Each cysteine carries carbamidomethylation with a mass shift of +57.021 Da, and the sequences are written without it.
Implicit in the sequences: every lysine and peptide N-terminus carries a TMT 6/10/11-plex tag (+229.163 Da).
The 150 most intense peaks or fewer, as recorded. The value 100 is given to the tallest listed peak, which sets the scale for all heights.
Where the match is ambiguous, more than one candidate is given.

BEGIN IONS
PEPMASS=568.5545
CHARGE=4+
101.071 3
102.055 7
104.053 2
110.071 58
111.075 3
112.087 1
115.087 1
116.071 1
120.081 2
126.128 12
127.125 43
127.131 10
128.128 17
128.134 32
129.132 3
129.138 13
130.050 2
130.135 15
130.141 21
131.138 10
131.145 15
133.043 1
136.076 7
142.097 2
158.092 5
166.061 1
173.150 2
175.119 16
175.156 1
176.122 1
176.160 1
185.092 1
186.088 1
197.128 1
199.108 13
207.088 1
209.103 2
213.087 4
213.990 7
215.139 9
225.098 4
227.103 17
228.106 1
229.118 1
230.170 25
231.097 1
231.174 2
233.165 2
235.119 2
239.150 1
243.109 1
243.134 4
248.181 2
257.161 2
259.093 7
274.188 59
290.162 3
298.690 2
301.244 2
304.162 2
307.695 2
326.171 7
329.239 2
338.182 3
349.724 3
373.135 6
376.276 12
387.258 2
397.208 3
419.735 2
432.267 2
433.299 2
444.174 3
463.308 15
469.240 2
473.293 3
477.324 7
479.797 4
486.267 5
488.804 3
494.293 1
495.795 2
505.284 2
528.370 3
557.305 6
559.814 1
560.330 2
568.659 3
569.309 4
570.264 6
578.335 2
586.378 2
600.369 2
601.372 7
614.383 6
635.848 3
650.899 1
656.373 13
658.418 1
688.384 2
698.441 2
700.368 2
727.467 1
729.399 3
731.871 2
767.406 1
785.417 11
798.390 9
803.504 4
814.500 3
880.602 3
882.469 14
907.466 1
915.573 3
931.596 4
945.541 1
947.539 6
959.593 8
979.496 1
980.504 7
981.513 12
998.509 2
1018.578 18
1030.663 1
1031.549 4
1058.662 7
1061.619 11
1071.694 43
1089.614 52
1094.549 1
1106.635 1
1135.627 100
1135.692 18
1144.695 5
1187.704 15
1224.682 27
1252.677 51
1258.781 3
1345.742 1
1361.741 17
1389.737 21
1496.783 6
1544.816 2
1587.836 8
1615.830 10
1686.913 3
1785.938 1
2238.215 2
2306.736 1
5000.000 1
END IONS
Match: ACKEAAYHPEVAPDVR
Posterior probability: 99%
Competing matches: n/a
Molecular formula: C94[13C]8H161N25[15N]2O29S
Monoisotopic mass: 2270.1883 Da
Error: +0.2 ppm
Share of listed intensity explained: 57%
Bond coverage: 11 of 15
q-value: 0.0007
Protein: Talin-1 (TLN1, Q9Y490)
Protein positions: 2218-2233
Protein's organism: Homo sapiens
Order taken from the database: A1-E4, P13-D14
Assignments: 175.119 -> y1; 274.188 -> y2; 486.267 -> y4; 557.305 -> y5; 656.373 -> y6; 785.417 -> y7; 882.469 -> y8; 947.539 -> b4; 1018.578 -> b5; 1089.614 -> b6; 1252.677 -> b7; 1389.737 -> b8; 1615.830 -> b10; 1785.938 -> b12; 158.092 -> y1-NH3; 257.161 -> y2-NH3; 469.240 -> y4-NH3; 767.406 -> y7-H2O; 1061.619 -> a6; 1224.682 -> a7; 1361.741 -> a8; 1587.836 -> a10; 326.171 -> int. PEV; 397.208 -> int. PEVA; 102.055 -> immonium E; 110.071 -> immonium H; 112.087 -> immonium R-NH3; 133.043 -> immonium C(cam); 136.076 -> immonium Y; 230.170 -> whole tag; 126.128 -> tag reporter; 127.125 -> tag reporter; 127.131 -> tag reporter; 128.128 -> tag reporter; 128.134 -> tag reporter; 129.132 -> tag reporter; 129.138 -> tag reporter; 130.135 -> tag reporter; 130.141 -> tag reporter; 131.138 -> tag reporter; 131.145 -> tag reporter; 111.075 -> immonium H M+1; 176.122 -> y1 M+1; 231.174 -> whole tag M+1

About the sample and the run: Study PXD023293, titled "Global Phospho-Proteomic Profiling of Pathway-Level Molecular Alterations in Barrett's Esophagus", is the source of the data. The biological source of the sample is Homo sapiens. The sample: material: esophageal biopsy; multiplexed: Barrett's esophagus, paired adjacent normal and non-Barrett's control biopsies. Proteins were subjected to digestion with trypsin. The peptides were measured on Q Exactive HF-X. Where isotope peaks gave a fragment's charge, it was converted to its singly charged m/z.